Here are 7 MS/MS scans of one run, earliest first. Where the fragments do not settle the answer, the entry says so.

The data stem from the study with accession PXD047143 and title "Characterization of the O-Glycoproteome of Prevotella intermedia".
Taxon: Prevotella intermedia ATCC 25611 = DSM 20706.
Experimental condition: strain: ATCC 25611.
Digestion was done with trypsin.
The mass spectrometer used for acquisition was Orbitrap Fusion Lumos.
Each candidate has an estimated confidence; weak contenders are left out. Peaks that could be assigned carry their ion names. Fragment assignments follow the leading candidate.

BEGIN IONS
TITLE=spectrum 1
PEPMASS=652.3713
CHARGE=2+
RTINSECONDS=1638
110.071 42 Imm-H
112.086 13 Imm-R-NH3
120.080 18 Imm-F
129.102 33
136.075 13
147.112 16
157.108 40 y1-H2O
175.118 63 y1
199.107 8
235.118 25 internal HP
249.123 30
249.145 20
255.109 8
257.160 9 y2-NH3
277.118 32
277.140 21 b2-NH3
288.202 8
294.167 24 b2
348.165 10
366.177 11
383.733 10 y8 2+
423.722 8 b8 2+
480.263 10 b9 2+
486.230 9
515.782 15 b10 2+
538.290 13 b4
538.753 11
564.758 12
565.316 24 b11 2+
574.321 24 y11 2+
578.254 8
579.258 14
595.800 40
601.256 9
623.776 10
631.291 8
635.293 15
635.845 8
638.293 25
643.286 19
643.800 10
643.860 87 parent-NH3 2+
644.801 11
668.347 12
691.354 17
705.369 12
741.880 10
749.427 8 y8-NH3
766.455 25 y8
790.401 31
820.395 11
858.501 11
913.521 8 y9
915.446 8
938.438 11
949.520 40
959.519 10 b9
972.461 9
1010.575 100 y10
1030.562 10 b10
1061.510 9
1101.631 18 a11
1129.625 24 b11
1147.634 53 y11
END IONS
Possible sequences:
1. RHPFPGPGLAVR (99%)

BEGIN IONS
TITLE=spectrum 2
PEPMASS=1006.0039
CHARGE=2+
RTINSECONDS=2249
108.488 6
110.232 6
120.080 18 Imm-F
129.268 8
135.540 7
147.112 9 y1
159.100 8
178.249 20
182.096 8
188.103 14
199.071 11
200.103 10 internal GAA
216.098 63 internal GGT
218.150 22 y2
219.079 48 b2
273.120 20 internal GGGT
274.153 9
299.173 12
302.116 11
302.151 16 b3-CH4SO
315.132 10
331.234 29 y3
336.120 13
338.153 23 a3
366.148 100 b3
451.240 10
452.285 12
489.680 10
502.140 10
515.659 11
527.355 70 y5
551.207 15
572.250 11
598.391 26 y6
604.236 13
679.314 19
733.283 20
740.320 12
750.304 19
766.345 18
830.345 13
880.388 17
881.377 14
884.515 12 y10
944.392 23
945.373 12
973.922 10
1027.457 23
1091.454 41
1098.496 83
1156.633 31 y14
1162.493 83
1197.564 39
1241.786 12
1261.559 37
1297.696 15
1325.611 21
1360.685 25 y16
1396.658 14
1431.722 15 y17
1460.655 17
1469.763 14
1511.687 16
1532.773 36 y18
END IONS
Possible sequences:
1. M(ox)AFITAGM(ox)GGGTGTGAAPVIAK (99%)

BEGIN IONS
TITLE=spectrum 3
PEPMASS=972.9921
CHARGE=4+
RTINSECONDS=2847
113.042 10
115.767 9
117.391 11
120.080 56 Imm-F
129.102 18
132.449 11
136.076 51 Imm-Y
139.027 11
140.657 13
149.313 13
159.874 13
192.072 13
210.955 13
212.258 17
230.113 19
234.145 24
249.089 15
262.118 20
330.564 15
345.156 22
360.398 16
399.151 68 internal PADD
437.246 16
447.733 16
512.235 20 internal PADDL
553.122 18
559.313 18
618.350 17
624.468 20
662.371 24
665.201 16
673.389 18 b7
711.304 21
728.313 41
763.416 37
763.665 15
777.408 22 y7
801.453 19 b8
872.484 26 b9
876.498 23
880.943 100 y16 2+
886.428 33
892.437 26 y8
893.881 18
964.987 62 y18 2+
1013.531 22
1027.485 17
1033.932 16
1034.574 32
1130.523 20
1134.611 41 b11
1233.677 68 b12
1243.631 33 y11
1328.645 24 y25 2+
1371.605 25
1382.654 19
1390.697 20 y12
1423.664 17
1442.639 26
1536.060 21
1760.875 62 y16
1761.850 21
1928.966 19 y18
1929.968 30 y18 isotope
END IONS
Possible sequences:
1. KGSITSVQAVYVPADDLTDPAPATTFTHLDATTELSR (90%)

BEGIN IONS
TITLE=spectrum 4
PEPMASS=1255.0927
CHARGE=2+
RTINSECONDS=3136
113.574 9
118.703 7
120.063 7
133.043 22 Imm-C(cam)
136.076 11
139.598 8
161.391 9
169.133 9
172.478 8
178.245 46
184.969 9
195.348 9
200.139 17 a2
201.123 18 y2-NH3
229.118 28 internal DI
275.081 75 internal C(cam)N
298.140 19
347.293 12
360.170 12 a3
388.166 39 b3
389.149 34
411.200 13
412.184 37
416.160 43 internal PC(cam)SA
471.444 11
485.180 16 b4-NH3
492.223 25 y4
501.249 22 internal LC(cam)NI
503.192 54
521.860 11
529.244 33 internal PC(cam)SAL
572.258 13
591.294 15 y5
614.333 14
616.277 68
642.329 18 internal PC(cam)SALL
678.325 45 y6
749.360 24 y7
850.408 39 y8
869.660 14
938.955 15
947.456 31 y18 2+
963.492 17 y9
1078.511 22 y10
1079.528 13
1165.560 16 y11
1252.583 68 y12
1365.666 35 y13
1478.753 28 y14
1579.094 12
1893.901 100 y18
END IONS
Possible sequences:
1. NLC(cam)NIPC(cam)SALLSSDITASVNC(cam)AK picked at isotope +1 (90%)

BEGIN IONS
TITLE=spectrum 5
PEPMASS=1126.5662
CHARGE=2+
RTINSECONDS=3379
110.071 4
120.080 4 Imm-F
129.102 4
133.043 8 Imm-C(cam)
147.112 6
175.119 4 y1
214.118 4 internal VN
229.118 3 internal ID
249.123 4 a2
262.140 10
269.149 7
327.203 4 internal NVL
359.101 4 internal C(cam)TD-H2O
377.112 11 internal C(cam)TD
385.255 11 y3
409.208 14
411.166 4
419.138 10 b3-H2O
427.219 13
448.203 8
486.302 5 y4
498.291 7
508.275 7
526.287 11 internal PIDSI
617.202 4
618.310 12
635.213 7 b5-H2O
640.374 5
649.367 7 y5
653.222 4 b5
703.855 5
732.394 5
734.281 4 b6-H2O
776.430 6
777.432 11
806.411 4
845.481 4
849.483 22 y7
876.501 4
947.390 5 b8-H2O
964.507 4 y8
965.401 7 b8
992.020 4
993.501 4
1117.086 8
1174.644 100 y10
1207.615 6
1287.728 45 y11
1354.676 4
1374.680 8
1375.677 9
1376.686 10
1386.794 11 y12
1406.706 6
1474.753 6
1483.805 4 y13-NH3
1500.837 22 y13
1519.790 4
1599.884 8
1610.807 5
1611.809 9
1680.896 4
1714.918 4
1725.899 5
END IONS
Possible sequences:
1. EFC(cam)TDVNVLPIDSIYTPIR (99%)

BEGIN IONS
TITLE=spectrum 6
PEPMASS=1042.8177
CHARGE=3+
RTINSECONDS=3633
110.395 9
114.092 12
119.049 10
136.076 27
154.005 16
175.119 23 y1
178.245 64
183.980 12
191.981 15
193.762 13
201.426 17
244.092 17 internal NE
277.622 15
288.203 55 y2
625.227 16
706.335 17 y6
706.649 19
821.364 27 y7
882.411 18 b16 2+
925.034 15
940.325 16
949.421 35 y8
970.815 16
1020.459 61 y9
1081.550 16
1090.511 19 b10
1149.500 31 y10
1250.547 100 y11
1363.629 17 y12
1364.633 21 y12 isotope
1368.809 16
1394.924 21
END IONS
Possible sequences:
1. VADDFDADKILSVMNEITEAQDESSDLR (90%)

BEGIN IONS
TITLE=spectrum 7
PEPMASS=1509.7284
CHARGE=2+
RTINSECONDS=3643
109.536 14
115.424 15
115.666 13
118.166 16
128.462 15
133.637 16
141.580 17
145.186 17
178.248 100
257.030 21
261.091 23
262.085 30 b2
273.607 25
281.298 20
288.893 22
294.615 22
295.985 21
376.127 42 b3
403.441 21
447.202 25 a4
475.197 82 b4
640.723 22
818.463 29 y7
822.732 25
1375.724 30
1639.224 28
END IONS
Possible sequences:
1. M(ox)NNVFVYC(cam)EIEQTTVQEVSQELLTK (60%)